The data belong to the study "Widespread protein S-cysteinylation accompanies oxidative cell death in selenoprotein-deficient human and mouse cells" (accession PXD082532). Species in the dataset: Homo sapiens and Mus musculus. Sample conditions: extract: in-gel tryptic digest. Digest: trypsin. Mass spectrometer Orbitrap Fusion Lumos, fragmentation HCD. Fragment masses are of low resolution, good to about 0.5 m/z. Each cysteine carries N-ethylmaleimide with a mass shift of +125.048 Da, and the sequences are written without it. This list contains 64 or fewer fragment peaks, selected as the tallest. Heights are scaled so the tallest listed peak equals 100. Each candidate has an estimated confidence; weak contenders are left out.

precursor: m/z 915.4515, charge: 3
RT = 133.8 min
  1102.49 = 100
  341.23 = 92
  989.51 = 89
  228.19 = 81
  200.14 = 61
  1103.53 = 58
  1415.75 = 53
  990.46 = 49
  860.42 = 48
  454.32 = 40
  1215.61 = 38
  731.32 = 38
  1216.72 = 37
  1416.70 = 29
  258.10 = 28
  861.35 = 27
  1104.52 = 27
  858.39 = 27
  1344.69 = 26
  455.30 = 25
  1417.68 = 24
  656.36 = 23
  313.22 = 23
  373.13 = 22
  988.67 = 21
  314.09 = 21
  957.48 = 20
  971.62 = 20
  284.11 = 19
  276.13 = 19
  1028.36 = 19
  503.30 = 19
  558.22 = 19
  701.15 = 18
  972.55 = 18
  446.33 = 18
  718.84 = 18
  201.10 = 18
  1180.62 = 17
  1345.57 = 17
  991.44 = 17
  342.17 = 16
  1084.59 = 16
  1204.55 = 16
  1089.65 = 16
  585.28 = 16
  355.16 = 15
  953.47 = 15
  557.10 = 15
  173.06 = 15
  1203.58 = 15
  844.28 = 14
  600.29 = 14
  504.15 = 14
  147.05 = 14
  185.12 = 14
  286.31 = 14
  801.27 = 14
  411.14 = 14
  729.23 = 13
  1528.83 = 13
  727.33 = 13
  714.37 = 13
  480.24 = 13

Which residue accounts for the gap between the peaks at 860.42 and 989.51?
The gap amounts to 129.09; the matching residue is glutamate (E) at residue mass 129.04.

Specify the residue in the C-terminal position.
K = lysine.

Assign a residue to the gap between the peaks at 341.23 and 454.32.
Subtraction gives 113.09, which matches the residue mass of leucine or isoleucine (L/I) (113.08).

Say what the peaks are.
147.05	y1
276.13	y2
446.33	y4
503.30	y5
731.32	y6
860.42	y7
989.51	y8
1102.49	y9
1215.61	y10
1344.69	y11
1415.75	y12
1528.83	y13
228.19	b2
341.23	b3
454.32	b4
585.28	b5
656.36	b6
957.48	b9
701.15	b14^2
258.10	y2-18
714.37	y6-17
1084.59	y9-18
200.14	a2
313.22	a3
861.35	y7 M+1
990.46	y8 M+1
1103.53	y9 M+1
1216.72	y10 M+1
1345.57	y11 M+1
1416.70	y12 M+1

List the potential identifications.
NILIMAGDEASTIAEIIEECGGLEK
Chance of being right: 0.99

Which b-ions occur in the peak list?
b2, b3, b4, b5, b6, b9 and b14.